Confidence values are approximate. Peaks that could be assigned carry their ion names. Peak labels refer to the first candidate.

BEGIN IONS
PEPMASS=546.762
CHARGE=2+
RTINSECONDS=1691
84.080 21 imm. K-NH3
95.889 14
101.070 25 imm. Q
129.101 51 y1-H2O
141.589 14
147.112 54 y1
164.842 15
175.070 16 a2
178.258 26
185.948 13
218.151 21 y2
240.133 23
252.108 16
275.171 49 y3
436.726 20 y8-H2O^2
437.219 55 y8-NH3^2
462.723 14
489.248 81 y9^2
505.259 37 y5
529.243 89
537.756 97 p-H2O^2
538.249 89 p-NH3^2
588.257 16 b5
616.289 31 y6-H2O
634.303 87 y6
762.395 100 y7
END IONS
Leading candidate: DSQKETEGAK (0.99)
Modifications: none; Formula: C43H73N13O20; Monoisotopic mass: 1091.5095 Da; Order taken from the database: S2-Q3, T6-E7

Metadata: The sample: organism: Saccharomyces cerevisiae. Proteins were digested with trypsin. Precursor fragmentation: HCD.